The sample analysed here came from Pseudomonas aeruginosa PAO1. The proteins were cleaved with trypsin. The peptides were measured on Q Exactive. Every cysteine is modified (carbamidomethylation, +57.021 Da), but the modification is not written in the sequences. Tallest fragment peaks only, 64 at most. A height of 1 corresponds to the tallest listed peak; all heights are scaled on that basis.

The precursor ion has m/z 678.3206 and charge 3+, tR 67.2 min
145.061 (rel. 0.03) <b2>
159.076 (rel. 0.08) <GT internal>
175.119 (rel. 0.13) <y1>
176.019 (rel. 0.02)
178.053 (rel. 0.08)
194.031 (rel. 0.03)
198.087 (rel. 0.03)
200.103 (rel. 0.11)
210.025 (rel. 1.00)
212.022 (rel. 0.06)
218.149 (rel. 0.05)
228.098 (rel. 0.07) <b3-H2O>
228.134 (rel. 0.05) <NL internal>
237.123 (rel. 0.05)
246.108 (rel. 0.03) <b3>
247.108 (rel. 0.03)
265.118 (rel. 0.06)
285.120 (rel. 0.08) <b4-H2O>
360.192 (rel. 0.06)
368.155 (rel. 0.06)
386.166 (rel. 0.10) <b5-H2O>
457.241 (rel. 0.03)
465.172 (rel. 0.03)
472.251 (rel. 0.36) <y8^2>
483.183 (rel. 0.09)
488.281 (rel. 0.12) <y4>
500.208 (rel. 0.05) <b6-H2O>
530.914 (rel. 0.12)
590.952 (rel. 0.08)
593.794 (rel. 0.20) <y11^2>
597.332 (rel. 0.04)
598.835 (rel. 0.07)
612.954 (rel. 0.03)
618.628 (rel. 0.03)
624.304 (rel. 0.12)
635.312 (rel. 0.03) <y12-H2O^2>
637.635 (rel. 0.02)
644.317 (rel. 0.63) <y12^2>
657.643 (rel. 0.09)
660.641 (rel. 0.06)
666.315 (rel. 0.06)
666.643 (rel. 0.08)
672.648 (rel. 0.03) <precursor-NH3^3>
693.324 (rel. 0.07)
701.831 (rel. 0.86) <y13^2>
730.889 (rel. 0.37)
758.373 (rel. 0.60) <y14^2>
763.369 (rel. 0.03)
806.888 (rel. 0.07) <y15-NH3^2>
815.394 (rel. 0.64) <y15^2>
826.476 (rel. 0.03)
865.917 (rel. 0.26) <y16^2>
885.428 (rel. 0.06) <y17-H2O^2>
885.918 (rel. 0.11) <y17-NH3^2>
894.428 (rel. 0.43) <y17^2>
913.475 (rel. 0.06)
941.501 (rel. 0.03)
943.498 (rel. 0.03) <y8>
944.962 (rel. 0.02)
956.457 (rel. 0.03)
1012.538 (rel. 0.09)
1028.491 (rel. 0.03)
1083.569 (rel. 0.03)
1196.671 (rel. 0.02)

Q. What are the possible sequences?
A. SGTGTNLDTGADSPRDALER
Confidence in the match: secure, 99%

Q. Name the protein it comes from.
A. Heme/hemoglobin uptake outer membrane receptor PhuR (phuR, Q9HV88), residues 399 to 418.

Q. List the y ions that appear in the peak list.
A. y1, y4, y8, y11, y12, y13, y14, y15, y16 and y17.

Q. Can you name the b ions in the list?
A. b2 and b3.

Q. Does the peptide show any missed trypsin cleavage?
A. 1, located after R15.